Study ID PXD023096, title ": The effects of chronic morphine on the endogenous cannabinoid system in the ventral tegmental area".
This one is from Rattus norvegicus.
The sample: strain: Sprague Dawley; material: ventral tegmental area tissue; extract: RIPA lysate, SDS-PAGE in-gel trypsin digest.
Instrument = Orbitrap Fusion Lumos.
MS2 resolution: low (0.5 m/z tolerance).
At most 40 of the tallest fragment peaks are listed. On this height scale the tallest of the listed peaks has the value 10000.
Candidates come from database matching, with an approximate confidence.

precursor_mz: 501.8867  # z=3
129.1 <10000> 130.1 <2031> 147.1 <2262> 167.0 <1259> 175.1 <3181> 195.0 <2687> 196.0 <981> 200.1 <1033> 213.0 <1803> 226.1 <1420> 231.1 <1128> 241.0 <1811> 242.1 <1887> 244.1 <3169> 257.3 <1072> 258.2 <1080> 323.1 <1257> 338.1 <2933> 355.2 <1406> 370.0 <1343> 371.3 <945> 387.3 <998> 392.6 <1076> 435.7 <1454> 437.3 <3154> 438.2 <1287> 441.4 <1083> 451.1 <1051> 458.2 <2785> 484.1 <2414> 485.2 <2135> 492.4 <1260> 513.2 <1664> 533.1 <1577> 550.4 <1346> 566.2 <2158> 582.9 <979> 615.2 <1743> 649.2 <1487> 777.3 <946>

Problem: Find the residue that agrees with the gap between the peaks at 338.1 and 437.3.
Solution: With a residue mass of 99.1, valine (V) matches the gap of 99.2.

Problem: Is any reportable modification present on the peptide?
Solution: Yes. To be listed: oxidation on M4 and oxidation on M7.

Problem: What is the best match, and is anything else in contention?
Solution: EEEM[Oxidation]KQM[Oxidation]EVYR (strong, 95%)

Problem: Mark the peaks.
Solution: y1 at 175.1; a2 at 231.1; b2-H2O at 241.0; y2 at 338.1; b3-H2O at 370.0; b6-H2O++ at 387.3; y3 at 437.3; y3 isotope at 438.2; y4 at 566.2

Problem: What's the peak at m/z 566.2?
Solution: m/z 566.2 corresponds to y4, i.e. the last 4 residues (EVYR), charge 1+.

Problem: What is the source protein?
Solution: ELKS/Rab6-interacting/CAST family member 1 (Erc1, Q811U3), residues 420 to 430.

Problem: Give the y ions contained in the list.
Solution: y1, y2, y3 and y4.